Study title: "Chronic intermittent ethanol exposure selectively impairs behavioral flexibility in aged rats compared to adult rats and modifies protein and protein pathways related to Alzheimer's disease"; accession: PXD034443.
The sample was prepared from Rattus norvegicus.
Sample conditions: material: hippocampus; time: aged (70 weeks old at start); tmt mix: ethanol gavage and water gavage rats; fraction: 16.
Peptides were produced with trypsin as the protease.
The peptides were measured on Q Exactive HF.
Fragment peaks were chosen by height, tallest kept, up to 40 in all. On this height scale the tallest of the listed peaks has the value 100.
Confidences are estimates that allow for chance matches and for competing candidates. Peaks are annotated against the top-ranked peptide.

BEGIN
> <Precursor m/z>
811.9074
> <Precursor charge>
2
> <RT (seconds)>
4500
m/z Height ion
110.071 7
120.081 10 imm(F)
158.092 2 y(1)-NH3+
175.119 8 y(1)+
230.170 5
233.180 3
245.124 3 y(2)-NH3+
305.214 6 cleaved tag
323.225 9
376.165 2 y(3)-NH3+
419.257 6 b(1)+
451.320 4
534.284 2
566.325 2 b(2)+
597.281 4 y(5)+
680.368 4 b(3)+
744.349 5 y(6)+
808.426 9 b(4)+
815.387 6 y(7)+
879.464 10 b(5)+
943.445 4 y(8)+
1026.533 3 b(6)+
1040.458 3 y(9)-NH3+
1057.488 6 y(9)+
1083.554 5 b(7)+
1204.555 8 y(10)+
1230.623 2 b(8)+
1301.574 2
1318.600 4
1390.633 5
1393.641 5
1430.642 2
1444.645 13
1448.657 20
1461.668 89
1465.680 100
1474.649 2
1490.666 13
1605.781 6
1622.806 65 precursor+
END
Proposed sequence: (tmtpro)-NFNQAFGFMSR
ID confidence: 0.99
Molecular formula: C67[13C]7H108N18[15N]2O19S
Theoretical neutral mass: 1621.7996 Da
Share of listed intensity explained: 37%
Bonds covered: 9 of 10
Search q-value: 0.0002
Precursor neutral mass: 1621.800 Da
Stretches of unproven order: M9-S10